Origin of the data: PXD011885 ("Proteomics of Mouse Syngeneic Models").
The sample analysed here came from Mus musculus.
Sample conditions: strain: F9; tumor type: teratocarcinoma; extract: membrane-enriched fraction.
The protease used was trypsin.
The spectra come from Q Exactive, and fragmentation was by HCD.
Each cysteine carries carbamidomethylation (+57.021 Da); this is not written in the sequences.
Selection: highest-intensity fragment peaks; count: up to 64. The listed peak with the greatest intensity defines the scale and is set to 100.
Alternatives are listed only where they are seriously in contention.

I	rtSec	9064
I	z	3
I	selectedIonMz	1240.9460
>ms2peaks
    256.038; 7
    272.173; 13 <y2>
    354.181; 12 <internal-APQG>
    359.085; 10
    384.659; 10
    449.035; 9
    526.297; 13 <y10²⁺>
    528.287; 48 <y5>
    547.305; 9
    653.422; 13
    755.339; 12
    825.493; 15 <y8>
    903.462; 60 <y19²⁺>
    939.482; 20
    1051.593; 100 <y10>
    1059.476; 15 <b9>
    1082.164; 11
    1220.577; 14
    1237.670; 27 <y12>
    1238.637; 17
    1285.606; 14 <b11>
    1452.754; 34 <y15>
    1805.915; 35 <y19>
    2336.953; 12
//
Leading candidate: VALSEDWEEILMEGLEAPQGAGSAGEPEALIGAQPR [0.90]
Elemental formula: C161H254N42O57S; Theoretical neutral mass: 3719.7989 Da; Error: +4.6 ppm; Share of listed intensity explained: 73%; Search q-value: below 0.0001; Measured neutral mass: 3719.816 Da